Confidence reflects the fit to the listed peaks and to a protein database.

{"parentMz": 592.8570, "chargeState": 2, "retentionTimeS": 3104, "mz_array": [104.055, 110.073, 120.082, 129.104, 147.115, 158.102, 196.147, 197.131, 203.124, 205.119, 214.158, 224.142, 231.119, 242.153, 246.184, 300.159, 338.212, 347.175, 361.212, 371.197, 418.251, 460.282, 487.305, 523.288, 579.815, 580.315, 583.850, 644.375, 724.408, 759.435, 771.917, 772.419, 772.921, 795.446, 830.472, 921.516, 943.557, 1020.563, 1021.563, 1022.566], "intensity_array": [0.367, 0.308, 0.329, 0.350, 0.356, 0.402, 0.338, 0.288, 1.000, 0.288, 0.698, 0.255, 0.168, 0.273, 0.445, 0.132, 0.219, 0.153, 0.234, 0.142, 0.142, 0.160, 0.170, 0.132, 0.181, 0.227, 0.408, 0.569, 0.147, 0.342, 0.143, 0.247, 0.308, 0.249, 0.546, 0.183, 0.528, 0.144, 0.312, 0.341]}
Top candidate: QIIADALVDVK - 0.99
Chemical formula: C53H93N13O17
Error: +15.4 ppm
Share of listed intensity explained: 48%
Backbone bonds with an ion: 7 of 10
Residues whose order the peaks leave open: Q1-I2, D5-L7
Peak identities:
y1-H2O	129.10
y1	147.12
a2	214.16
b2-H2O	224.14
b2	242.15
y2	246.18
int. IAD	300.16
b3-NH3	338.21
y3	361.21
int. IADA	371.20
y4	460.28
precursor-H2O^2	583.85
y7	759.44
y8	830.47
b9-H2O	921.52
y9	943.56
b10-NH3	1021.56
b10-NH3+i	1022.57

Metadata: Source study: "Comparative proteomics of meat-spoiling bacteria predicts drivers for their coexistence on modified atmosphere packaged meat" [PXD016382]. The sample: material: bacterial cells; medium: meat simulation medium; time: exponential growth phase. Enzymatic digestion was performed using trypsin. The fragmentation method was HCD, and the measurements were made on Q Exactive HF-X.